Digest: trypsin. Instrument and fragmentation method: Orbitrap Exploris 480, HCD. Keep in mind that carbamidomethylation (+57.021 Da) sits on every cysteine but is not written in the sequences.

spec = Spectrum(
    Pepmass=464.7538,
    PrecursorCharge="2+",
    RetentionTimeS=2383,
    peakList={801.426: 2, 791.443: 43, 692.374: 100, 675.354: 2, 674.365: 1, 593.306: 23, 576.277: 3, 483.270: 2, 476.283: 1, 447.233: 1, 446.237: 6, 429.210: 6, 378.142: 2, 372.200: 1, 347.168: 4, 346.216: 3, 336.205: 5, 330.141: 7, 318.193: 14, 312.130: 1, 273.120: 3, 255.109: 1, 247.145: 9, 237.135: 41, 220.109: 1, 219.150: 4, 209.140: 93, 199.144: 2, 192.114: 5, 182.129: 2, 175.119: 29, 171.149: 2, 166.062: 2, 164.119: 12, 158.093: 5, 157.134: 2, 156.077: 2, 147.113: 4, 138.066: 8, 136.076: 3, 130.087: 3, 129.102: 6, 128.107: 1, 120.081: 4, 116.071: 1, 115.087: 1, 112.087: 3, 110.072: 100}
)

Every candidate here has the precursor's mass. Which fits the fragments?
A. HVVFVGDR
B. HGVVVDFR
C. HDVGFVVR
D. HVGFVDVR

Choice A, HVVFVGDR. The counts of b and y ions that match are 9 for A, 2 for B, 2 for C and 4 for D.

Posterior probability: 99%
Annotation:
110.07  Imm-H
112.09  Imm-R-NH3
120.08  Imm-F
158.09  y1-NH3
171.15  int VV-CO
175.12  y1
199.14  int VV
209.14  a2
219.15  int VF-CO
237.14  b2
247.15  int VF
273.12  y2-NH3
318.19  b3-H2O
330.14  y3-NH3
336.21  b3
346.22  int VVF
347.17  y3
429.21  y4-NH3
446.24  y4
483.27  b4
576.28  y5-NH3
593.31  y5
674.37  y6-H2O
675.35  y6-NH3
692.37  y6
791.44  y7